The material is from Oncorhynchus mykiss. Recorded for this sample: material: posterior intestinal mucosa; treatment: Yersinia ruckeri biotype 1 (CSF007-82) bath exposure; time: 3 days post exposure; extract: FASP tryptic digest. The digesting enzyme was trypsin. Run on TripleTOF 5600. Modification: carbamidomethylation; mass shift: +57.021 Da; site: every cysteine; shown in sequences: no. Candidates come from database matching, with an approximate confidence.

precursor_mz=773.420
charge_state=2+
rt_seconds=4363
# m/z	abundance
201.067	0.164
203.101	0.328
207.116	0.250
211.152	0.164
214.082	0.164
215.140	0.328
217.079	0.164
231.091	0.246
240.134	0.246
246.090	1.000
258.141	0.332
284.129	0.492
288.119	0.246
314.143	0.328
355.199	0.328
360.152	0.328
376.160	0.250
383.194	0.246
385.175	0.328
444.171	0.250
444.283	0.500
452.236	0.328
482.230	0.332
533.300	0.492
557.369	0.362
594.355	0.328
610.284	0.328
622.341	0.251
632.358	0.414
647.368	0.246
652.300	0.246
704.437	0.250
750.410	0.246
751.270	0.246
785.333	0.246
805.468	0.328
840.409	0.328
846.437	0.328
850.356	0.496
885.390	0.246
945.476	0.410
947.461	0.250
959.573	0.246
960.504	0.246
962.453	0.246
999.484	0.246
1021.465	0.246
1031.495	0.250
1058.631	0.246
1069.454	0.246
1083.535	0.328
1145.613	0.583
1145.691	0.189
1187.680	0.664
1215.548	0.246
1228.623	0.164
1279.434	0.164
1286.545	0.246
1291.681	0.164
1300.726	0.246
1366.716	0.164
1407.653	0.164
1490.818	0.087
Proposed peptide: MNLPGEVTFLPLSK - good
Modified residues: none; Backbone bonds with an ion: 6 of 13; Taxon: Oncorhynchus mykiss; Residues the ladder does not order: M1-N2, P4-V7, P11-K14
Interpreted peaks: 246.090: b2, 1187.680: y11, 444.283: y4, 557.369: y5, 805.468: y7, 704.437: y6, 1300.726: y12